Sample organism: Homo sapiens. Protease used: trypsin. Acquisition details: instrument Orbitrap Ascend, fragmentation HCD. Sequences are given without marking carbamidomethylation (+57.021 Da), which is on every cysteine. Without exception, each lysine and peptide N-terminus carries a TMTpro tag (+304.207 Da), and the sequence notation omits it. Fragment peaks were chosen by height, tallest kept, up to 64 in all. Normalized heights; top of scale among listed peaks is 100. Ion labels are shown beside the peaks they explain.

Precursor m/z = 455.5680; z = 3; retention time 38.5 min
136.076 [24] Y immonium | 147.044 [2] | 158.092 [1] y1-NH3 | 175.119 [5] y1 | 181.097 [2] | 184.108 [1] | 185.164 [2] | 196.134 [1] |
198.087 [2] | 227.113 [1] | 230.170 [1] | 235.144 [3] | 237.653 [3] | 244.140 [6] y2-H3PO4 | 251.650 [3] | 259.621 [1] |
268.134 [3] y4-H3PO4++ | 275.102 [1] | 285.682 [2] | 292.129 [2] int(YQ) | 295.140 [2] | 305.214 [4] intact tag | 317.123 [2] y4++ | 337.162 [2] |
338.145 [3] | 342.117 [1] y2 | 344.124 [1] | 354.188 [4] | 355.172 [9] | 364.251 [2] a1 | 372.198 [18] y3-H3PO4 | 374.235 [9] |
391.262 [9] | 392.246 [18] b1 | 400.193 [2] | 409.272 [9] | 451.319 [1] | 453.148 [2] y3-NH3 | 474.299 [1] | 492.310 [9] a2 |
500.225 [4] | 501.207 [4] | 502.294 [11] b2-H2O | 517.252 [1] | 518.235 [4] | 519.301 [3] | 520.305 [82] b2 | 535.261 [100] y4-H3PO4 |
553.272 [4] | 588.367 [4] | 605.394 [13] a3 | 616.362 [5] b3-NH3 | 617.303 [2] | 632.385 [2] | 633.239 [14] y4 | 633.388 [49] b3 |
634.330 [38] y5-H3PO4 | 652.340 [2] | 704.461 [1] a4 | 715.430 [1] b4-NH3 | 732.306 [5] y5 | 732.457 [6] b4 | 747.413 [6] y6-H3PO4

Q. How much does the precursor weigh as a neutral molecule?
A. 1363.682 Da [(m/z − 1.00728) × 3].

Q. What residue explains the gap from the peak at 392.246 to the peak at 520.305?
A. A difference of 128.059 is observed; it matches glutamine (Q), residue mass 128.059.

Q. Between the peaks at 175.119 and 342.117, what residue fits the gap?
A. Gap 166.998: serine (S) with phosphorylation, residue mass 166.998.

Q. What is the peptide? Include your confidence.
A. SQLVYQS[Phospho]R (99%)

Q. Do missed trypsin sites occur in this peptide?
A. No site was missed.

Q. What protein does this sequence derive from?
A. Galectin-3-binding protein (LGALS3BP, Q08380), residues 428 to 435.